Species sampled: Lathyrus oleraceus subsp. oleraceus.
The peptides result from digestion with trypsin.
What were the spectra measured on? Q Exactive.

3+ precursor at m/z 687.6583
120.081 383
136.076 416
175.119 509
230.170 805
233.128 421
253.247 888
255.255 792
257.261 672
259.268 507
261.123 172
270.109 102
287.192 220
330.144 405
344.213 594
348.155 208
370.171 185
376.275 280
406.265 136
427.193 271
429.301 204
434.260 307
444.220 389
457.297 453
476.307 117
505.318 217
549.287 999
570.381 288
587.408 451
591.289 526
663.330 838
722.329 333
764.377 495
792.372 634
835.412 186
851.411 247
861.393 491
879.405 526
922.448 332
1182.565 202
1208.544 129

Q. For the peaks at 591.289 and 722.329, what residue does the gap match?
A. Measured gap 131.040 versus residue mass 131.040: a match to methionine (M).

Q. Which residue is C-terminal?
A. Arginine, symbol R.

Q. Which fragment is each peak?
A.
ion	m/z
y1	175.119
y4	444.220
y5	591.289
y6	722.329
y7	835.412
y8	922.448
y10	1182.565
b1	287.192
b2	434.260
b3	549.287
b4	663.330
b5	792.372
b6	879.405
y3-NH3	370.171
y4-NH3	427.193
b6-H2O	861.393
b9-H2O	1208.544
a2	406.265
a5	764.377
a6	851.411
int. PY-CO	233.128
int. PY	261.123
int. GPD	270.109
int. SPY-H2O	330.144
int. SPY	348.155
Imm-F	120.081
Imm-Y	136.076
tag ion	230.170

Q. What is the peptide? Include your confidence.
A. (tmt)-GFDNESPYSIMFGPDR (0.99)